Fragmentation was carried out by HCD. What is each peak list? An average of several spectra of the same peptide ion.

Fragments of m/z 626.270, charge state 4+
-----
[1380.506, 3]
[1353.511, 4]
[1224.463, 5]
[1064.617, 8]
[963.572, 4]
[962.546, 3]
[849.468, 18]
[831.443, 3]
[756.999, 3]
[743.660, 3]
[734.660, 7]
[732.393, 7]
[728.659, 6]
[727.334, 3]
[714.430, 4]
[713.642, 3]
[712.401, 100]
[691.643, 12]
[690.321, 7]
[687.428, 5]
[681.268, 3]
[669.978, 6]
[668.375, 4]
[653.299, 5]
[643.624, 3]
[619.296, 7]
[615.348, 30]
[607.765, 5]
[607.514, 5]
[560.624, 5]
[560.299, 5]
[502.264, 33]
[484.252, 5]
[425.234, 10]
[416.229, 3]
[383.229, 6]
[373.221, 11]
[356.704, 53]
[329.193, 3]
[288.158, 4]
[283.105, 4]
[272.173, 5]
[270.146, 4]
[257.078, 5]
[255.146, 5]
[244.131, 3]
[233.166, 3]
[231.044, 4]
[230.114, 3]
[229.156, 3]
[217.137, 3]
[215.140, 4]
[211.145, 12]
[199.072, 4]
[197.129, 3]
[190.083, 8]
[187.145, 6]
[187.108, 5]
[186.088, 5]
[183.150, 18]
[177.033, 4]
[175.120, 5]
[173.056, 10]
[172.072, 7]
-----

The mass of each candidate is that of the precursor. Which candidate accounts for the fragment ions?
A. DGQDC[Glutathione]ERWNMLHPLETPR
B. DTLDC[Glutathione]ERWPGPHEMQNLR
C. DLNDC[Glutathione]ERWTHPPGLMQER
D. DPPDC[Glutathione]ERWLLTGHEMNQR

Answer: A
b and y ions with a match: 12 for A, 1 for B, 1 for C and 1 for D.

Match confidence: 99%
Fragment assignments:
173.056  b2
175.120  y1
183.150  internal PL-CO
186.088  internal GQ
211.145  internal PL
255.146  y2-NH3
272.173  y2
283.105  b3-H2O
356.704  y6(2+)
373.221  y3
416.229  y7-H2O(2+)
425.234  y7(2+)
484.252  y4-H2O
502.264  y4
615.348  y5
712.401  y6
734.660  y15(3+)
849.468  y7
962.546  y8